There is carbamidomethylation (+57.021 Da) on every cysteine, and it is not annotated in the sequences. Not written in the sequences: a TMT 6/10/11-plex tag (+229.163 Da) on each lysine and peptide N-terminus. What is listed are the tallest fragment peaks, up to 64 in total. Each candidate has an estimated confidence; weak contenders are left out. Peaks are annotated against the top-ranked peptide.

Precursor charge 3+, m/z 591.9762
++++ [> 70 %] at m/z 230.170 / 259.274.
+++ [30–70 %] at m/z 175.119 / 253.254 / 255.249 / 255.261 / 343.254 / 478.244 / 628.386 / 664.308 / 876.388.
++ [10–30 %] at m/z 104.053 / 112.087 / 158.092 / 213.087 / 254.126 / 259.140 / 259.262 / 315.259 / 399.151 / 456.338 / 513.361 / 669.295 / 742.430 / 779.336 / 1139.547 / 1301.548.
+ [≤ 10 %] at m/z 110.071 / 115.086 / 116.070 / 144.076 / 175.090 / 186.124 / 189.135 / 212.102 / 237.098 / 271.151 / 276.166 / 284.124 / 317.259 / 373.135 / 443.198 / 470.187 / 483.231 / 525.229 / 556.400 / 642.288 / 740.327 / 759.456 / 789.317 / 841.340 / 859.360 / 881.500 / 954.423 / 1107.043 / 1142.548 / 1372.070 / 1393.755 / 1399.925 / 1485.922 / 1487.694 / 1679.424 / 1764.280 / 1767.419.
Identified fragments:
- 175.119: y1 +R
- 276.166: y2 +T
- 478.244: y4 +AM
- 664.308: y6 +AD
- 779.336: y7 +D
- 876.388: y8 +P
- 343.254: b1 +L
- 456.338: b2 +L
- 513.361: b3 +G
- 628.386: b4 +D
- 742.430: b5 +N
- 158.092: y1-17
- 259.140: y2-17
- 859.360: y8-17
- 1301.548: y12-17
- 881.500: b6-17
- 315.259: a1
- 213.087: int PD
- 271.151: int NR
- 284.124: int PDA
- 373.135: int DADA
- 399.151: int PDAD
- 443.198: int GDNR
- 470.187: int PDADA
- 483.231: int DNRP
- 104.053: imm(M)
- 112.087: imm(R-17)
- 230.170: cleaved tag
Match: LLGDNRPDADAMTR - 0.99
Formula: C70[13C]4H125N22[15N]O25S; Calculated monoisotopic mass: 1772.9042 Da; Intensity explained: 55%; Measured neutral mass: 1772.907 Da; Order not shown by the fragments: A9-D10, A11-M12

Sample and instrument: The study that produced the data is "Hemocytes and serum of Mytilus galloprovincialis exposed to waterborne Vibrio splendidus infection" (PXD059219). The material is from Mytilus galloprovincialis. Protein cleavage by trypsin. Which instrument? LTQ Orbitrap Elite.